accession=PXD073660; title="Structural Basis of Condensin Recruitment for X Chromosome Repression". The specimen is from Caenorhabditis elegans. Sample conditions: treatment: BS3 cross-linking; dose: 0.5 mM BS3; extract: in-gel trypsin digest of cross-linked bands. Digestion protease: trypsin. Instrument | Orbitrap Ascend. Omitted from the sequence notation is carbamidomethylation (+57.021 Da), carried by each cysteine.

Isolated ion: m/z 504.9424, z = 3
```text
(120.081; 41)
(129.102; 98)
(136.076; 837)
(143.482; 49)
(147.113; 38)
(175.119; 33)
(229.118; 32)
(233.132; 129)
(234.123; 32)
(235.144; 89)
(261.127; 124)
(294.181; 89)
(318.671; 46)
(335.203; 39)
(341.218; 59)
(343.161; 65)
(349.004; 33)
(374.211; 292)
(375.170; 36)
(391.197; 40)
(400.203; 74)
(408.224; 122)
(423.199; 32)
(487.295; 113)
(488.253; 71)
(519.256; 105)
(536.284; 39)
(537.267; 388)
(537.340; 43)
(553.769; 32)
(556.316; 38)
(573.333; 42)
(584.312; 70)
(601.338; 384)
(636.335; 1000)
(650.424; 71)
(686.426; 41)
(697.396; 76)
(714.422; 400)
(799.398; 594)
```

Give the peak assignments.
m/z 147.11: y1 +K
m/z 294.18: y2 +F
m/z 408.22: y3 +N
m/z 537.27: y4 +E
m/z 636.34: y5 +V
m/z 318.67: y5^2
m/z 799.40: y6 +Y
m/z 400.20: y6^2
m/z 261.13: b2 +M(ox)I
m/z 374.21: b3 +I
m/z 487.30: b4 +L
m/z 601.34: b5 +N
m/z 714.42: b6 +I
m/z 129.10: y1-H2O
m/z 391.20: y3-NH3
m/z 519.26: y4-H2O
m/z 537.34: b5-CH4SO
m/z 584.31: b5-NH3
m/z 650.42: b6-CH4SO
m/z 697.40: b6-NH3
m/z 233.13: a2
m/z 686.43: a6
m/z 229.12: internal VE
m/z 341.22: internal ILN
m/z 343.16: internal VEN
m/z 120.08: Imm-F
m/z 136.08: Imm-Y

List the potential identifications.
M(ox)IILNIYVENFK - 0.99

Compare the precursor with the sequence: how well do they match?
The calculated value is m/z 504.9425, and the resulting error is -0.3 ppm.